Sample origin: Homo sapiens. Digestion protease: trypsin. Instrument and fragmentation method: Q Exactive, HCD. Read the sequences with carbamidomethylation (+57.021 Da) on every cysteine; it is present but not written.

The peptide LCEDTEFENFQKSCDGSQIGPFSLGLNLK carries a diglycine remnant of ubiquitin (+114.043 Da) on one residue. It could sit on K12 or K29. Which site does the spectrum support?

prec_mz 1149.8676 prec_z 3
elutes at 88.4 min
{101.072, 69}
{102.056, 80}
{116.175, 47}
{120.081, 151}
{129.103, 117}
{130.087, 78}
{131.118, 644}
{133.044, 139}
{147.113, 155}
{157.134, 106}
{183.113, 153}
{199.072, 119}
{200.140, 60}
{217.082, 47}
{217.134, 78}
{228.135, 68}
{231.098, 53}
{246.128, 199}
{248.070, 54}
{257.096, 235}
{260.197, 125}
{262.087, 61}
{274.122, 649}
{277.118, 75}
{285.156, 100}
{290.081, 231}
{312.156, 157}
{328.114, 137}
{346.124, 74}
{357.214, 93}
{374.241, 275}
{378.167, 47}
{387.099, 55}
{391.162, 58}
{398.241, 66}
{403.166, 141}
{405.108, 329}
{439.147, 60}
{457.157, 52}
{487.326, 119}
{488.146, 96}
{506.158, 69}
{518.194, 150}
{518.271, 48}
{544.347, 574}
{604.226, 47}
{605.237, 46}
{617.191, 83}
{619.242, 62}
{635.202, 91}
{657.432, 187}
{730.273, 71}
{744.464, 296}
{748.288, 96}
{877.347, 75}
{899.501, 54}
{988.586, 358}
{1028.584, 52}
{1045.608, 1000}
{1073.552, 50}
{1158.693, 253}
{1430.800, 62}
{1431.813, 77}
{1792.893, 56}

Assigned site K12: LCEDTEFENFQK[+114.0429]SCDGSQIGPFSLGLNLK. Checked against y5 at 544.347, y9 at 988.586 and y10 at 1045.608: K12 fits, no fit for K29.

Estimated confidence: 99%
What each peak is: 101.07 -> imm. Q, 102.06 -> imm. E, 120.08 -> imm. F, 129.10 -> y1-H2O, 130.09 -> y1-NH3, 133.04 -> imm. C(cam), 147.11 -> y1, 199.07 -> internal DT-H2O, 200.14 -> internal LN-CO, 217.08 -> internal DT, 228.14 -> internal LN, 231.10 -> internal TE, 246.13 -> a2, 248.07 -> internal SC, 260.20 -> y2, 262.09 -> internal CE-CO, 274.12 -> b2, 277.12 -> internal EF, 285.16 -> internal GLN, 290.08 -> internal CE, 328.11 -> internal EDT-H2O, 346.12 -> internal EDT, 357.21 -> y3-NH3, 374.24 -> y3, 378.17 -> internal TEF, 387.10 -> internal CED-H2O, 391.16 -> internal FEN, 398.24 -> internal LGLN, 403.17 -> b3, 405.11 -> internal CED, 487.33 -> y4, 506.16 -> internal CEDT, 518.19 -> b4, 518.27 -> internal FQK[+114.0429], 544.35 -> y5, 605.24 -> internal K[+114.0429]SCD, 619.24 -> b5, 657.43 -> y6, 730.27 -> b6-H2O, 744.46 -> y7, 748.29 -> b6, 877.35 -> b7-H2O, 988.59 -> y9, 1028.58 -> y10-NH3, 1045.61 -> y10, 1158.69 -> y11, 1430.80 -> y14, 1431.81 -> y14 iso1, 1792.89 -> y17